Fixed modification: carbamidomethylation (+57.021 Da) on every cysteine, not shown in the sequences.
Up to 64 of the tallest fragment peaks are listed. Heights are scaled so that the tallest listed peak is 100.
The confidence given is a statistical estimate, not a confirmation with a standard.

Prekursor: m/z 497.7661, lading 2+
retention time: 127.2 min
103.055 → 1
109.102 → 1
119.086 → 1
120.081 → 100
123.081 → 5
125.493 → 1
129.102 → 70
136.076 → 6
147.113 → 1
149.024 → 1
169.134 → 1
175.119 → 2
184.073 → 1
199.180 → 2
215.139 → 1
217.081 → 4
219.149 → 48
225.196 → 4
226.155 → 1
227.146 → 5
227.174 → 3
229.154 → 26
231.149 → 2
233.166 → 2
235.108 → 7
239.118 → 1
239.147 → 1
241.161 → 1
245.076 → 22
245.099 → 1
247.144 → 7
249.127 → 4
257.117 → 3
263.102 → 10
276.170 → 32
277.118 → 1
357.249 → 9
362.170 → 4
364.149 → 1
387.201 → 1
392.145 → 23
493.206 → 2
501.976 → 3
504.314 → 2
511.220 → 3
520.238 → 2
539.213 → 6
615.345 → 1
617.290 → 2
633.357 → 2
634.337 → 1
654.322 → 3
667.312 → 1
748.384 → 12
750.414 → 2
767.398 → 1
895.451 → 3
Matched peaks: 120.08 F immonium | 217.08 int(DE-CO) | 219.15 a2 | 226.16 int(KP) | 229.15 y2 | 235.11 int(FD-CO) | 245.08 int(DE) | 247.14 b2 | 263.10 int(FD) | 276.17 int(FK) | 277.12 int(EF) | 357.25 y3 | 362.17 b3 | 392.15 int(FDE) | 504.31 y4 | 520.24 int(DEFK) | 539.21 int(FDEF) | 615.35 y5-H2O | 633.36 y5 | 748.38 y6 | 895.45 y7
Assignment: VFDEFKPL 99%
Molecular formula: C49H71N9O13
Calculated monoisotopic mass: 993.5171 Da
Precursor error: +0.5 ppm
Matched intensity: 69%
Taxon: Homo sapiens
Observed mass: 993.518 Da
Peptide ends: one end was not made by the enzyme

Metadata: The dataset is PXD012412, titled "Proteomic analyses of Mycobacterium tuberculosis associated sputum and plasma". Organisms in this study: Mycobacterium tuberculosis and Homo sapiens. Sample conditions: extract: FASP tryptic digest. Proteolytic enzyme: trypsin. Precursors were fragmented using HCD; instrument: Q Exactive.